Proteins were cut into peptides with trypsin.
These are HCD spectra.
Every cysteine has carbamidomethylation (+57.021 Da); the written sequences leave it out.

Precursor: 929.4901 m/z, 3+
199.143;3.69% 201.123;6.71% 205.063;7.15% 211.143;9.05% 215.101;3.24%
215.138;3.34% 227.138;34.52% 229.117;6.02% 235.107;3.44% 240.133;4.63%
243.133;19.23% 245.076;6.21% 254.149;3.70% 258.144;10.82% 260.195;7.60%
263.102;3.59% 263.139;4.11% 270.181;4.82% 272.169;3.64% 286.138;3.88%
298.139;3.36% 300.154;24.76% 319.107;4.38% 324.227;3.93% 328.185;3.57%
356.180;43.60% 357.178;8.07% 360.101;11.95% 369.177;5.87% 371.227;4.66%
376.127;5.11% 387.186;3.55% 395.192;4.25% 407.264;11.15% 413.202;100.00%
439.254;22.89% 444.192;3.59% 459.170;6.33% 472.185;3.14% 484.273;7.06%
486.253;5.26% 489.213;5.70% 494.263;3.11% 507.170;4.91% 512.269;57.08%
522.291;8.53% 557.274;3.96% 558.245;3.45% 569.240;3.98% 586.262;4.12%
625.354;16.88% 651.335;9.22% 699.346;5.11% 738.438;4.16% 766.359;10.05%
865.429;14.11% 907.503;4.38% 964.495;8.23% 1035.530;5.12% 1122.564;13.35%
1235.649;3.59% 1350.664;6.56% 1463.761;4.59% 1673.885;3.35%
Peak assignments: 413.202 -> b4, 512.269 -> b5, 356.180 -> b3, 227.138 -> b2, 300.154 -> internal LEG, 439.254 -> internal PLLD, 243.133 -> internal LE, 625.354 -> b6, 865.429 -> y7, 1122.564 -> y10, 360.101 -> internal DED, 407.264 -> y3, 258.144 -> internal SAV, 766.359 -> y6, 651.335 -> y5, 211.143 -> internal PL, 522.291 -> y4, 964.495 -> y8, 260.195 -> y2, 205.063 -> internal GM[Oxidation], 484.273 -> a5, 201.123 -> internal IS, 1350.664 -> y12, 459.170 -> internal VDED, 245.076 -> internal DE, 229.117 -> internal LD, 1035.530 -> y9, 376.127 -> internal GM[Oxidation]GN, 507.170 -> internal DEDF, 270.181 -> internal GVL, 371.227 -> internal ISAV, 240.133 -> internal SAV-H2O, 1463.761 -> y13, 319.107 -> internal M[Oxidation]GN, 395.192 -> b4-H2O, 738.438 -> b7, 324.227 -> internal PLL, 286.138 -> internal EGV, 199.143 -> a2, 263.102 -> internal DF, 1235.649 -> y11, 328.185 -> a3, 387.186 -> internal DISA, 235.107 -> internal DF-CO, 1673.885 -> y15, 215.138 -> internal LE-CO, 215.101 -> internal VD, 494.263 -> b5-H2O
Matches:
1) [Acetyl]-ALEGVLLGM[Oxidation]GNPLLDISAVVDEDFLK, probability 99%
Mods: acetylation on the N-terminus and oxidation on M9
Calculated monoisotopic mass: 2785.4459 Da
Precursor error: +0.9 ppm
Cleavages seen: 19 of 25
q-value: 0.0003
Observed mass: 2785.448 Da
Order taken from the database: A1-L2, G8-N11, P12-L13, L25-K26